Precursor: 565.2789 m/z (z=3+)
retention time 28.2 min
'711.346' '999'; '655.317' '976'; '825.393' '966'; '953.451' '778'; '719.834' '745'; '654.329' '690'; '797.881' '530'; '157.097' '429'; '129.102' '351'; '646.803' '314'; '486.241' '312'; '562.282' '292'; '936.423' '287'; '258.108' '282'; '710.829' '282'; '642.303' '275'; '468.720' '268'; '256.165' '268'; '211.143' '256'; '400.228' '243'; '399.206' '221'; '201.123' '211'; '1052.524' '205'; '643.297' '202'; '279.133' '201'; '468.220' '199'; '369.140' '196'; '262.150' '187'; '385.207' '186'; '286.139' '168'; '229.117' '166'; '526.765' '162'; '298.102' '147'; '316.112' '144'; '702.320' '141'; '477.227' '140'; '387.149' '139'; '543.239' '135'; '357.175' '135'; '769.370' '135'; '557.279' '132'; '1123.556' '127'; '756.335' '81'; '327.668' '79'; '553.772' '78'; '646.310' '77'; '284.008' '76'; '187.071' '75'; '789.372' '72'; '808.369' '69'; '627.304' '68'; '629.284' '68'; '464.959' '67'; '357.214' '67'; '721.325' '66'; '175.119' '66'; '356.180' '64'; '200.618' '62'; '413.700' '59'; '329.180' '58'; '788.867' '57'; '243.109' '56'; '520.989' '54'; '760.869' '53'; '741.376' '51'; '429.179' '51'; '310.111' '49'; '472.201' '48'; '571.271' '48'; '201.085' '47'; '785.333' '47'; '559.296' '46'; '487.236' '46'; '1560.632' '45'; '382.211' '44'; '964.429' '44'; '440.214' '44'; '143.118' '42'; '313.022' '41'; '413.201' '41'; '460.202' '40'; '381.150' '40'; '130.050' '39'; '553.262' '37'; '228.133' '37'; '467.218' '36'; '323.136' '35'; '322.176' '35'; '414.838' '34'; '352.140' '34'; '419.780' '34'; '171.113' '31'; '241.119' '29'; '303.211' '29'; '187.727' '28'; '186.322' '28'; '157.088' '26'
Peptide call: VGVEGEAVQNGPASHSR, probability 99%
Modifications: none
Monoisotopic mass: 1692.8180 Da
Error: -1.8 ppm
Protein match: Raftlin (RFTN1, Q14699)
Protein positions: 529-545
Neutral mass: 1692.815 Da
Order taken from the database: G5-E6
Peak labels: 711.346 = y7; 655.317 = y13++; 825.393 = y8; 953.451 = y9; 719.834 = y14++; 654.329 = y6; 797.881 = y16++; 157.097 = b2; 129.102 = a2; 646.803 = y13-NH3++; 486.241 = y4; 562.282 = y11++; 936.423 = y9-NH3; 258.108 = internal-GEA; 710.829 = y14-H2O++; 642.303 = b7; 468.720 = y9-NH3++; 256.165 = b3; 399.206 = y3; 201.123 = internal-VE-CO; 1052.524 = y10; 468.220 = y9-H2O++; 262.150 = y2; 385.207 = b4; 286.139 = internal-GVE; 229.117 = internal-VE; 526.765 = y10++; 298.102 = internal-EGE-H2O; 316.112 = internal-EGE; 477.227 = y9++; 387.149 = internal-EGEA; 357.175 = internal-GEAV; 769.370 = y15++; 557.279 = y5; 1123.556 = y11; 327.668 = y6++; 553.772 = y11-NH3++; 646.310 = y13-H2O++; 187.071 = internal-EG; 789.372 = y16-NH3++; 808.369 = y8-NH3; 357.214 = a4; 175.119 = y1; 356.180 = y7++; 788.867 = y16-H2O++; 243.109 = internal-QN; 741.376 = b8; 571.271 = b6; 201.085 = internal-EA; 143.118 = internal-AV-CO; 413.201 = y8++; 553.262 = b6-H2O; 228.133 = internal-VQ; 171.113 = internal-AV

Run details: Material from Homo sapiens was analysed. Note that fragmentation was by HCD.